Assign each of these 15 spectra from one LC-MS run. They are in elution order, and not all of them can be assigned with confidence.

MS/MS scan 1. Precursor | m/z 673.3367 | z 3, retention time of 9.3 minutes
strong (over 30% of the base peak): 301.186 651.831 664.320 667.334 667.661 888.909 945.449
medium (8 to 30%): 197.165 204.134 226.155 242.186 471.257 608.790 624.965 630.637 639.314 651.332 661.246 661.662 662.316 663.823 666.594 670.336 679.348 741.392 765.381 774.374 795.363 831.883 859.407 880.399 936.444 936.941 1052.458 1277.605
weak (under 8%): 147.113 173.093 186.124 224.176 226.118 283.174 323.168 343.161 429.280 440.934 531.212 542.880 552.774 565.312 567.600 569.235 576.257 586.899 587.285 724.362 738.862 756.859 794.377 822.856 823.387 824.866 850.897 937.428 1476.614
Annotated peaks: no assignments
Possible sequences: no peptide assigned

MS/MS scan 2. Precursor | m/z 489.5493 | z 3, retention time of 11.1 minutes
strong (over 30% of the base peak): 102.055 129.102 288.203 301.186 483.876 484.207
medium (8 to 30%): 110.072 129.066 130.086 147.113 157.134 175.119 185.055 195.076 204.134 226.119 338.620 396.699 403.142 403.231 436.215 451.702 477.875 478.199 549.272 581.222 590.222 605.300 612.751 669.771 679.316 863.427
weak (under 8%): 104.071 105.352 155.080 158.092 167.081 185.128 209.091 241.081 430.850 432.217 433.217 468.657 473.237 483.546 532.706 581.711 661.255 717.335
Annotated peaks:
175.119: y_1
288.203: y_2
403.231: y_3
612.751: y_9++
669.771: y_10++
338.620: b_5++
403.142: b_6++
468.657: b_7++
532.706: b_8++
590.222: b_9++
158.092: y_1-NH3
661.255: y_10-NH3++
226.119: b_2-NH3
581.222: b_9-H2O++
581.711: b_9-NH3++
483.546: parent-H2O+++
483.876: parent-NH3+++
102.055: immonium E
110.072: immonium H
484.207: parent-NH3+++ iso1
Possible sequences: {"KNHEEEMKDLR with a calcium ion in place of two protons (+37.947 Da) (unlocalised)": "good, 90%"}

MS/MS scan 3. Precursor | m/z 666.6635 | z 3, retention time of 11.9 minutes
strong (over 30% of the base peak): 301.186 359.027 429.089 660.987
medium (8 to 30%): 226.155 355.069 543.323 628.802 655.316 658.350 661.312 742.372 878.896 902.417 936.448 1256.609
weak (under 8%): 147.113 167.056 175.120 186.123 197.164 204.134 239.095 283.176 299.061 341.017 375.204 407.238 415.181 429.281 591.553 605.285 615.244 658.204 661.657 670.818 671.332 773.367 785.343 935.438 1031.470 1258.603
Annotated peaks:
147.113: y_1
204.134: y_2
301.186: y_3
429.281: y_4
543.323: y_5
658.350: y_6
773.367: y_7
902.417: y_8
1031.470: y_9
1256.609: y_11
628.802: y_11++
878.896: y_16++
935.438: y_17++
671.332: b_6
742.372: b_7
670.818: b_12++
785.343: b_14++
186.123: y_2-H2O
283.176: y_3-H2O
655.316: y_12-H2O++
660.987: parent-NH3+++
226.155: internal PK
415.181: internal LN[+0.9840]DA
Possible sequences: {"KLN[+0.9840]DAQAPKEEDN[+0.9840]NKPGK": "fair, 65%", "KLNDAQ[+0.9840]APKEEDN[+0.9840]NKPGK": "speculative, 20%", "KLN[+0.9840]DAQAPKEEDNN[+0.9840]KPGK": "speculative, 5%"}

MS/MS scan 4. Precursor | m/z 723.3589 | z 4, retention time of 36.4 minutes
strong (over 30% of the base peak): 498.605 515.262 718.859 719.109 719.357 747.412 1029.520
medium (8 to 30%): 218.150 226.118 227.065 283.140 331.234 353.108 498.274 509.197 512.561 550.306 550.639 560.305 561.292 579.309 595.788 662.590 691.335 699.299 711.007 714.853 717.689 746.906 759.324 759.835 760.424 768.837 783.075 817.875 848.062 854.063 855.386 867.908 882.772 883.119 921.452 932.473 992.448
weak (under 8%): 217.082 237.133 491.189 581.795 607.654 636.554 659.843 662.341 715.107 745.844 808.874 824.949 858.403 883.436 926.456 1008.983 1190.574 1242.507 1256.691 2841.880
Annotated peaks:
218.150: y_2
331.234: y_3
560.305: y_5
760.424: y_7
932.473: y_9
1029.520: y_10
515.262: y_10++
579.309: y_11++
1256.691: y_12
746.906: y_14++
498.274: y_14+++
824.949: y_16++
550.306: y_16+++
607.654: y_18+++
783.075: y_23+++
882.772: y_26+++
662.341: y_26++++
1242.507: b_12
512.561: b_15+++
817.875: b_16++
711.007: b_21+++
854.063: b_25+++
227.065: b_2-H2O
759.324: b_15-H2O++
759.835: b_15-NH3++
808.874: b_16-H2O++
858.403: b_17-H2O++
217.082: a_2
718.859: parent-H2O++++
719.109: parent-NH3++++
237.133: internal VH
498.605: y_14+++ iso1
550.639: y_16+++ iso1
662.590: y_26++++ iso1
719.357: parent-NH3++++ iso1
747.412: y_14++ iso1
Possible sequences: {"EDGNKPGKEDGN[+0.9840]GVHVVKPGDTVNDIAK": "tentative, 60%", "EDGN[+0.9840]KPGKEDGNGVHVVKPGDTVNDIAK": "speculative, 35%"}

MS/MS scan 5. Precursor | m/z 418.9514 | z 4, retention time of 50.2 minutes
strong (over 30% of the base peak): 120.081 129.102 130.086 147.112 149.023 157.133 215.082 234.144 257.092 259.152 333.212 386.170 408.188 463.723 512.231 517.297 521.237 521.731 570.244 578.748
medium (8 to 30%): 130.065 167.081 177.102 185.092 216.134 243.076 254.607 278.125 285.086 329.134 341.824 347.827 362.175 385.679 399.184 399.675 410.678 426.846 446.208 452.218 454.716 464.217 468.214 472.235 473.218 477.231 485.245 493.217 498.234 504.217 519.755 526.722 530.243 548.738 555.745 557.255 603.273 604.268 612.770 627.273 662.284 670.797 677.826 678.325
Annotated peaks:
147.112: y_1
234.144: y_2
333.212: y_3
517.297: y_5
259.152: y_5++
557.255: y_10++
677.826: y_12++
452.218: y_12+++
521.237: b_9++
578.748: b_10++
627.273: b_11++
670.797: b_12++
129.102: y_1-H2O
130.086: y_1-NH3
216.134: y_2-H2O
548.738: y_10-NH3++
612.770: y_11-NH3++
512.231: b_9-H2O++
570.244: b_10-NH3++
662.284: b_12-NH3++
167.081: internal PS-H2O
185.092: internal PS
399.184: internal DPSV
120.081: immonium F
678.325: y_12++ iso1
Possible sequences: {"NGFIQSLKDDPSVSK with a calcium ion in place of two protons (+37.947 Da) (unlocalised)": "good, 90%"}

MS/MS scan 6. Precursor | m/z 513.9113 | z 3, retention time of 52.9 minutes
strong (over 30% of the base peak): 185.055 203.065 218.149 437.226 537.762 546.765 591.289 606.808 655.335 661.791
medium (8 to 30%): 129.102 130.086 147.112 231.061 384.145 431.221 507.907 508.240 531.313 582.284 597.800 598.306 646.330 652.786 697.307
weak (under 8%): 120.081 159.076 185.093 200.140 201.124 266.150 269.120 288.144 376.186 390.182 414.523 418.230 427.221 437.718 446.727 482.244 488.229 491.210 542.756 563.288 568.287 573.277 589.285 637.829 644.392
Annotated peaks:
147.112: y_1
218.149: y_2
418.230: y_4
531.313: y_5
644.392: y_6
563.288: y_10++
606.808: y_11++
655.335: y_12++
437.226: y_12+++
231.061: b_2
661.791: b_12++
697.307: b_13++
129.102: y_1-H2O
130.086: y_1-NH3
200.140: y_2-H2O
201.124: y_2-NH3
597.800: y_11-H2O++
646.330: y_12-H2O++
652.786: b_12-H2O++
203.065: a_2
507.907: parent-H2O+++
508.240: parent-NH3+++
185.093: internal PS
598.306: y_11-H2O++ iso1
Possible sequences: {"DDPSVSKEILAEAK, carrying a calcium ion in place of two protons (+37.947 Da) at an undetermined site": "good, 90%"}

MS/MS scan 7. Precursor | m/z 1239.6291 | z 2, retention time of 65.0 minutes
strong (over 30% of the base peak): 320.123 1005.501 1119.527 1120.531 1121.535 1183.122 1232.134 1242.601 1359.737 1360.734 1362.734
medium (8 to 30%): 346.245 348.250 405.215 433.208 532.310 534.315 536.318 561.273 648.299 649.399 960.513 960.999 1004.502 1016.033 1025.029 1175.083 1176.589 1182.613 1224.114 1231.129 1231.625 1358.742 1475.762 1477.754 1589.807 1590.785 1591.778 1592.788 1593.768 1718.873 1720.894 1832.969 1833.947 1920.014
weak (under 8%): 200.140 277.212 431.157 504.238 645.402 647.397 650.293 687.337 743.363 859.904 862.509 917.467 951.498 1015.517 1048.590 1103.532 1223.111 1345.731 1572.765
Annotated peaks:
346.245: y_3
532.310: y_5
645.402: y_6
1358.742: y_13
320.123: b_3
433.208: b_4
561.273: b_5
648.299: b_6
1004.502: b_9
1119.527: b_10
743.363: b_7-H2O
405.215: a_4
1005.501: b_9 iso1
1120.531: b_10 iso1
1121.535: b_10 iso2
1359.737: y_13 iso1
Possible sequences: {"N[+0.9840]GFIQSLKDDPSQSTNVLGEAKK at M+1": "good, 85%"}
Theoretical neutral mass: 2476.2445 Da; Bond coverage: 9 of 22

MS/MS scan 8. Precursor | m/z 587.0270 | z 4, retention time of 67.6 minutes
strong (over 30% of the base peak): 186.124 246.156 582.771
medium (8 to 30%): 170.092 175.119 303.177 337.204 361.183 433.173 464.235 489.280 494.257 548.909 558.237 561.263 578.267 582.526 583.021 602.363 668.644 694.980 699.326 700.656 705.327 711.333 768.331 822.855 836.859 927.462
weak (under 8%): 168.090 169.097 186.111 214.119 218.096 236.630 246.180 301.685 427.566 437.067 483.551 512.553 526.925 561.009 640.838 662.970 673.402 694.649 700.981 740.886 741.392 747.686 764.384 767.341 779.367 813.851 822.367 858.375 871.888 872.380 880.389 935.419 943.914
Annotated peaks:
175.119: y_1
246.156: y_2
361.183: y_3
489.280: y_4
602.363: y_5
301.685: y_5++
673.402: y_6
337.204: y_6++
640.838: y_11++
427.566: y_11+++
740.886: y_13++
494.257: y_13+++
668.644: y_18+++
711.333: y_19+++
214.119: b_2
768.331: b_14++
836.859: b_15++
558.237: b_15+++
872.380: b_16++
700.656: b_19+++
236.630: y_4-NH3++
186.124: a_2
582.526: parent-H2O++++
582.771: parent-NH3++++
583.021: parent-NH3++++ iso1
741.392: y_13++ iso1
Possible sequences: {"NVQDAIADAEQRGEHALKDAR, carrying a calcium ion in place of two protons (+37.947 Da) at an undetermined site": "good, 90%"}

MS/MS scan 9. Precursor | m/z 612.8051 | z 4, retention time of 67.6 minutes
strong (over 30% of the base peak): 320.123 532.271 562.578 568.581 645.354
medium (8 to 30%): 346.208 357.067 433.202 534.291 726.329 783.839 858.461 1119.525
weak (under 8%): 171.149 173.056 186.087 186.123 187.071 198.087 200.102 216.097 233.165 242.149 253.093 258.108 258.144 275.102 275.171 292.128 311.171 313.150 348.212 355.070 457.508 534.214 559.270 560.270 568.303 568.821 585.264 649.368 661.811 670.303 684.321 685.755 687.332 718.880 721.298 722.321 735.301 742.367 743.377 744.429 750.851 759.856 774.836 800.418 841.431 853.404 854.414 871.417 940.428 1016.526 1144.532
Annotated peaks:
275.171: y_2
346.208: y_3
532.271: y_5
645.354: y_6
744.429: y_7
858.461: y_8
1016.526: y_10
173.056: b_2
320.123: b_3
433.202: b_4
1119.525: b_10
560.270: b_10++
759.856: b_14++
258.144: y_2-NH3
841.431: y_8-NH3
743.377: b_7-H2O
750.851: b_14-H2O++
292.128: a_3
258.108: internal GEA
313.150: internal PSQ
585.264: internal PSQSAN
Possible sequences: {"N[+0.9840]GFIQSLKDDPSQSANVLGEAQK at M+1": "good, 90%"}
Theoretical neutral mass: 2446.1976 Da; Bond coverage: 12 of 22

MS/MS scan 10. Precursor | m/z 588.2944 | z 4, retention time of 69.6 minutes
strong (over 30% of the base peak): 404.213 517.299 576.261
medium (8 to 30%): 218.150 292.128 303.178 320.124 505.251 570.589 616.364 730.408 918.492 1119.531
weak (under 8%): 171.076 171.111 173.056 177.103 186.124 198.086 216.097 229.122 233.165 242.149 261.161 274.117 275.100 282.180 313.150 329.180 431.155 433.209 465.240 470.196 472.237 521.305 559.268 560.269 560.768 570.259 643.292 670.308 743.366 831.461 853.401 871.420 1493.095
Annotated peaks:
218.150: y_2
404.213: y_4
517.299: y_5
616.364: y_6
730.408: y_7
831.461: y_8
918.492: y_9
173.056: b_2
320.124: b_3
433.209: b_4
1119.531: b_10
560.269: b_10++
329.180: y_3-H2O
743.366: b_7-H2O
292.128: a_3
171.111: internal LG
198.086: internal QS-H2O
216.097: internal QS
233.165: internal FI-CO
242.149: internal IQ
261.161: internal FI
313.150: internal PSQ
472.237: internal LKDD
560.768: b_10++ iso1
Possible sequences: {"N[+0.9840]GFIQSLKDDPSQSTNVLGEAK at M+1": "good, 90%"}
Theoretical neutral mass: 2348.1496 Da; Bond coverage: 11 of 21

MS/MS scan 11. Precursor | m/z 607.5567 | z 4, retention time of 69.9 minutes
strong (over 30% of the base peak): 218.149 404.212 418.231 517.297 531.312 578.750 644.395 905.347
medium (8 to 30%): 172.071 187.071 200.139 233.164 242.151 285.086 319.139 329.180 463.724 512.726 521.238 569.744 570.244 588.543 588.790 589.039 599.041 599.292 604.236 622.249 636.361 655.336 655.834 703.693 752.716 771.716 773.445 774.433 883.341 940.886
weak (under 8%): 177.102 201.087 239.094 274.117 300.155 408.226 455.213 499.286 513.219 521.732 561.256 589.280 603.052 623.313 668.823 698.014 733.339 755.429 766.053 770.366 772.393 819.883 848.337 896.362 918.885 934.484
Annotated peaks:
218.149: y_2
418.231: y_4
531.312: y_5
644.395: y_6
773.445: y_7
636.361: y_12++
770.366: y_14++
623.313: y_17+++
703.693: y_19+++
752.716: y_20+++
771.716: y_21+++
172.071: b_2
319.139: b_3
521.238: b_9++
578.750: b_10++
200.139: y_2-H2O
329.180: y_3-H2O
755.429: y_7-H2O
512.726: b_9-NH3++
569.744: b_10-H2O++
570.244: b_10-NH3++
603.052: parent-H2O++++
201.087: internal AE
242.151: internal IQ
499.286: internal PSVSK
Possible sequences: {"NGFIQSLKDDPSVSKEILAEAK and a calcium ion in place of two protons (+37.947 Da), position not fixed by the fragments": "good, 90%"}

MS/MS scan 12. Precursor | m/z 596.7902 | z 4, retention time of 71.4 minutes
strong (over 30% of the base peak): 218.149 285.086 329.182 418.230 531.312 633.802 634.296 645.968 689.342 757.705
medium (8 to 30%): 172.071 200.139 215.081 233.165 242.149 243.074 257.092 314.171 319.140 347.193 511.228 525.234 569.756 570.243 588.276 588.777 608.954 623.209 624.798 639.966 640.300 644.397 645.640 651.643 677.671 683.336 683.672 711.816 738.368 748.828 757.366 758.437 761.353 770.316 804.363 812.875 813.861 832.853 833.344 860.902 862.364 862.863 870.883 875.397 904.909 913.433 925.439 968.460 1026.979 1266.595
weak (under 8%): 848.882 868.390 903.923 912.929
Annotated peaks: no assignments
Possible sequences: no reliable match

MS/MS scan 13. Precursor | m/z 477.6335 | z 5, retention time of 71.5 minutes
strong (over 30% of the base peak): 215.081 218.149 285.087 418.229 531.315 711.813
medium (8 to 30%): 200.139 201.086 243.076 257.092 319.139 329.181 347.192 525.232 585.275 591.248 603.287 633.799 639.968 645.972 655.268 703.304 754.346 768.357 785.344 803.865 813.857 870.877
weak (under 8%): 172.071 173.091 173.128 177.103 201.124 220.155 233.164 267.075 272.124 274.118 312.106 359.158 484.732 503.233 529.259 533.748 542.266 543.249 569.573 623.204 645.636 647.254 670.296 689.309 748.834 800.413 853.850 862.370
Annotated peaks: no assignments
Possible sequences: no peptide assigned

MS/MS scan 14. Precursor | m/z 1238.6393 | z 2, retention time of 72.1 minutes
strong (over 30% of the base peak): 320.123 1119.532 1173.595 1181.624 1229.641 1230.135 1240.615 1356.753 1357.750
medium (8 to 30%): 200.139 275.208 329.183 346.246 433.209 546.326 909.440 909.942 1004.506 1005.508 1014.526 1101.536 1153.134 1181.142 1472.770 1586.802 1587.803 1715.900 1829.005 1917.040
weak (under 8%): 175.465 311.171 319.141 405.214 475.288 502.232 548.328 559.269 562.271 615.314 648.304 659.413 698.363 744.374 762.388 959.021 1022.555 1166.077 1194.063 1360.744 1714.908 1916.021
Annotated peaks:
275.208: y_2
346.246: y_3
475.288: y_4
546.326: y_5
659.413: y_6
1356.753: y_13
1586.802: y_15
1714.908: y_16
320.123: b_3
433.209: b_4
648.304: b_6
1004.506: b_9
1119.532: b_10
405.214: a_4
1229.641: parent-NH3++
311.171: internal IQS-H2O
329.183: internal IQS
1005.508: b_9 iso1
1230.135: parent-NH3++ iso1
1357.750: y_13 iso1
1587.803: y_15 iso1
1715.900: y_16 iso1
Possible sequences: {"N[+0.9840]GFIQSLKDDPSQSANLLAEAKK at M+1": "tentative, 50%", "N[+0.9840]GFIQSLKDDPSQ[+0.9840]SANLLAEAKK": "speculative, 20%", "N[+0.9840]GFIQSLKDDPSQSAN[+0.9840]LLAEAKK": "speculative, 15%"}

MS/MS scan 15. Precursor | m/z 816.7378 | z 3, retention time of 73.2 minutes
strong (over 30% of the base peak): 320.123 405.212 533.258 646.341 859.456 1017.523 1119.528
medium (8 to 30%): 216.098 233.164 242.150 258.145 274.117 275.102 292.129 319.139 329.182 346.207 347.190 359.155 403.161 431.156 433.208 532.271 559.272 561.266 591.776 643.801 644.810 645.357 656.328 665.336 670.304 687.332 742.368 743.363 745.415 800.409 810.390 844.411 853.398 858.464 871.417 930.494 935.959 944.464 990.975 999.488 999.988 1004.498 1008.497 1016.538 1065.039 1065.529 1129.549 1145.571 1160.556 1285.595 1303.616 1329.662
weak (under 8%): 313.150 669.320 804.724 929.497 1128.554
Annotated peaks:
347.190: y_3
533.258: y_5
646.341: y_6
745.415: y_7
859.456: y_8
930.494: y_9
1017.523: y_10
1145.571: y_11
1329.662: y_13
665.336: y_13++
844.411: y_16++
944.464: y_18++
1008.497: y_19++
1065.039: y_20++
320.123: b_3
433.208: b_4
561.266: b_5
1004.498: b_9
1119.528: b_10
1303.616: b_12
258.145: y_2-H2O
329.182: y_3-H2O
1128.554: y_11-NH3
656.328: y_13-H2O++
935.959: y_18-NH3++
999.488: y_19-H2O++
999.988: y_19-NH3++
743.363: b_7-H2O
1285.595: b_12-H2O
643.801: b_12-NH3++
292.129: a_3
405.212: a_4
216.098: internal QS
242.150: internal IQ
313.150: internal PSQ
359.155: internal KDD
1129.549: y_11-NH3 iso1
Possible sequences: {"N[+0.9840]GFIQSLKDDPSQSANVLGEAQ[+0.9840]K": "good, 85%", "N[+0.9840]GFIQSLKDDPSQSAN[+0.9840]VLGEAQK": "speculative, 10%"}
Theoretical neutral mass: 2447.1816 Da; Mass error: +4.1 ppm; Bond coverage: 14 of 22

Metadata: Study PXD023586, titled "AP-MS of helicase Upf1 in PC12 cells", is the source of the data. The sample was obtained from Rattus norvegicus. Sample details: strain: PC12; material: cells; treatment: none (naive); extract: immunoprecipitate, on-bead tryptic digest; mixed pair: Upf1 IP (heavy 18O) and IgG control IP (light 16O). Digestion was done with trypsin. The peptide ions were fragmented by HCD; the mass spectrometer was Q Exactive.